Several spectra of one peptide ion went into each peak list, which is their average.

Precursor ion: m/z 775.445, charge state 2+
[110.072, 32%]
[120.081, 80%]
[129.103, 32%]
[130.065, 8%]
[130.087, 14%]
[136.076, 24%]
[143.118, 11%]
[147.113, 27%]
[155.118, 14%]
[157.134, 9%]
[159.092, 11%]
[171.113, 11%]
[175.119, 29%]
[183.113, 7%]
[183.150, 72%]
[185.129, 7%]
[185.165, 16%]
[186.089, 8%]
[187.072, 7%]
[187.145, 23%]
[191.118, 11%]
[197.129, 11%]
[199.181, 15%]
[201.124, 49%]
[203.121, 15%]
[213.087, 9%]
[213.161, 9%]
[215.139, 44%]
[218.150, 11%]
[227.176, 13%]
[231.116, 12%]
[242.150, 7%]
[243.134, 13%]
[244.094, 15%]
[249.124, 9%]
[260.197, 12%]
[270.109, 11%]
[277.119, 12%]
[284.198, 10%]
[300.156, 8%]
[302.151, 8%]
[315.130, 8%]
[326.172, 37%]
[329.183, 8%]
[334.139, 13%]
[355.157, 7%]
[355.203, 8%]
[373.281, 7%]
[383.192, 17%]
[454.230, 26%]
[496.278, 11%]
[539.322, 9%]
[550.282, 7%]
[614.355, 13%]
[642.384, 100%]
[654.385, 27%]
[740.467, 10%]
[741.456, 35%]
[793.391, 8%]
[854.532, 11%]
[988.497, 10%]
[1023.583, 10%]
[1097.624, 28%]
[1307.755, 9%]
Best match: EIPIDQLVPGDIIK
Chance of being right: 99%
Calculated mass: 1548.8763 Da | Intensity explained: 40% | Bonds covered: 8 of 13 | From protein: Magnesium-transporting ATPase, P-type 1 (mgtA, P0ABB8) | Organism: Escherichia coli
Fragment ions: 129.10 (y1-H2O), 130.09 (y1-NH3), 147.11 (y1), 215.14 (a2), 243.13 (b2), 260.20 (y2), 270.11 (int. PGD), 326.17 (int. PID), 373.28 (y3), 383.19 (int. PGDI), 454.23 (int. PIDQ), 496.28 (int. PGDII), 550.28 (b5-H2O), 642.38 (y6), 654.39 (y12++), 741.46 (y7), 854.53 (y8), 1097.62 (y10), 1307.76 (y12)

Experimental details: Species: Escherichia coli. Fragmented using HCD.